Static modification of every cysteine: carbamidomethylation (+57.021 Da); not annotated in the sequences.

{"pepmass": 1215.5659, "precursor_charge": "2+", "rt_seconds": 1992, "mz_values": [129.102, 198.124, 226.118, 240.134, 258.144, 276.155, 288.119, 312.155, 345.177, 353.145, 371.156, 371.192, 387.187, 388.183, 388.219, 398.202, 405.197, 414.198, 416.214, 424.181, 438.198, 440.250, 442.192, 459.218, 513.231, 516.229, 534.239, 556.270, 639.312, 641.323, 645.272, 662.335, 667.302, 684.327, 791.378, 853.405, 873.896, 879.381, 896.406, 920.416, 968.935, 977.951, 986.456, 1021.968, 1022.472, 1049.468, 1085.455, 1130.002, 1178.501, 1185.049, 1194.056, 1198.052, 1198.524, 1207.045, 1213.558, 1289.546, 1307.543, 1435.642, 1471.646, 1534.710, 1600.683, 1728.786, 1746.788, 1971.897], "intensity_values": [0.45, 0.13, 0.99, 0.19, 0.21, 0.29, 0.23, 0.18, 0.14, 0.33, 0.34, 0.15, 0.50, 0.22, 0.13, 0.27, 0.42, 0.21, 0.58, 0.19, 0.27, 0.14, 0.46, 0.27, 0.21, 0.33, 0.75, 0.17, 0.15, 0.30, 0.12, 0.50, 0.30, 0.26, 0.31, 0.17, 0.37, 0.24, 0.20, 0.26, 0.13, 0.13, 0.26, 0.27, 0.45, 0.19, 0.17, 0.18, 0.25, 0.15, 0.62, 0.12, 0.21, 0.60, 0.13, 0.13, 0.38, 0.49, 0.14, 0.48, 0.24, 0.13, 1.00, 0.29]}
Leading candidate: [Carbamyl]-KTDAPQPDVKEEEEEKEEEK
P(correct): 0.99
Mass error: +3.7 ppm | Bonds covered: 16 of 19 | From protein: Calnexin (CANX, P27824) | Location: 516-535 | Species: Homo sapiens
Labelled peaks: y14 1746.79, int(PQ) 226.12, y4 534.24, precursor-NH3²⁺ 1207.05, y3-H2O 387.19, y5 662.34, y11 1435.64, y12 1534.71, b4-NH3 442.19, y1-H2O 129.10, y17²⁺+i 1022.47, y3 405.20, y10 1307.54, y14²⁺ 873.90, b3-NH3 371.16, y4-H2O 516.23, y6 791.38, b6-NH3 667.30, y16 1971.90, y2 276.16, int(PQPD) 438.20, b4 459.22, y17²⁺ 1021.97, y7 920.42, y16²⁺ 986.46, b6 684.33, y9 1178.50, b8-NH3 879.38, int(TDA) 288.12, b3 388.18, y2-H2O 258.14, b8 896.41, y8 1049.47, int(PDV) 312.16, y19²⁺ 1130.00, b5 556.27, int(PDVK) 440.25, int(PQ-CO) 198.12, y16-NH3²⁺ 977.95, y10-H2O 1289.55, y14-H2O 1728.79, y10-H2O²⁺ 645.27

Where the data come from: In terms of species, the sample is from Homo sapiens. Recorded for this sample: clinical group: histologically normal; time: fetal; material: brain; extract: basic reversed-phase peptide fractionation; method: basic reversed-phase fractionation, LTQ Orbitrap Elite; fraction: 21. Enzyme: trypsin. Method used for fragmentation: HCD.